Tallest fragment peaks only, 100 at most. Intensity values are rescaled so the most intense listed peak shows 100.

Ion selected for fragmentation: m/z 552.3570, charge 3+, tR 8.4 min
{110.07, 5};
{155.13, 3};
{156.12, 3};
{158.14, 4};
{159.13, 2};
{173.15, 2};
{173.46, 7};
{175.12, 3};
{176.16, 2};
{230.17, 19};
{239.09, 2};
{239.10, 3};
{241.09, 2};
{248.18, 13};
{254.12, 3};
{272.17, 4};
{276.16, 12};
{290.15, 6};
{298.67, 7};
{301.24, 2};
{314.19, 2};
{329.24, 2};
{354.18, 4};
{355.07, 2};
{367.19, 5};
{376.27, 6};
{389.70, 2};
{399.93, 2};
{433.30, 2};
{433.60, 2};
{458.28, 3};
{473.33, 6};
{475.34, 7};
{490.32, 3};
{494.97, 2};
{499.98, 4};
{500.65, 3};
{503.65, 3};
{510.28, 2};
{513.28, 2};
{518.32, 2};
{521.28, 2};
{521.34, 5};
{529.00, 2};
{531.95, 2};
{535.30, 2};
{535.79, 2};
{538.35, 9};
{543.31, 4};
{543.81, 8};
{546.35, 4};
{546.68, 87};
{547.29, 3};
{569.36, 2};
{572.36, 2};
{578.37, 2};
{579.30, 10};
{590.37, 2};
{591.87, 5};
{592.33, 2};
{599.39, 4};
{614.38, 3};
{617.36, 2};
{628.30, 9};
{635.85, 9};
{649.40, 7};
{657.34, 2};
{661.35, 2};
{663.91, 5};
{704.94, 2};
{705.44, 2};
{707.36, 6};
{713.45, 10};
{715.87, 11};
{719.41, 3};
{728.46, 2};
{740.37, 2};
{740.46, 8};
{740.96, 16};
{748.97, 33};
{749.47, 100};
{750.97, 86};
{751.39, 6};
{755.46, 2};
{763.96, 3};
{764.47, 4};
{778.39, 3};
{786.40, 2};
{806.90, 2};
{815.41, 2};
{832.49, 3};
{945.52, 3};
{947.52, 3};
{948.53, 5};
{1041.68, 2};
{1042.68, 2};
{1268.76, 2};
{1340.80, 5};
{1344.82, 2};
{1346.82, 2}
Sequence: [TMT6plex]-VERPNK[TMT6plex]PK[TMT6plex] (confidence 0.95)
Mods: a TMT 6/10/11-plex tag on the N-terminus, a TMT 6/10/11-plex tag on K6 and a TMT 6/10/11-plex tag on K8 | Calculated monoisotopic mass: 1654.0499 Da | Precursor error: -0.4 ppm | Share of listed intensity explained: 22% | Cleavages seen: 5 of 7 | Neutral mass: 1654.049 Da
Peak annotations: 546.68 (p-NH3+++); 230.17 (cleaved tag); 473.33 (y2); 376.27 (y1); 521.34 (y5++); 591.87 (b6++); 663.91 (y7++); 599.39 (y6++); 546.35 (p-H2O+++); 614.38 (b3); 458.28 (b2); 1042.68 (y5 isotope); 399.93 (y6+++); 329.24 (b1); 1041.68 (y5); 301.24 (a1)

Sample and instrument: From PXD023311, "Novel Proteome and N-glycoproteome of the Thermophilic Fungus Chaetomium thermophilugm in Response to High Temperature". Organism(s): Thermochaetoides thermophila. Sample conditions: strain: CGMCC 3.17990; material: mycelium; medium: CCM medium; time: 3 days growth; temperature: 30, 50 and 55 °C mixed in one TMT set; fraction: 4. Proteolytic enzyme: trypsin. Measured on Q Exactive Plus (HCD).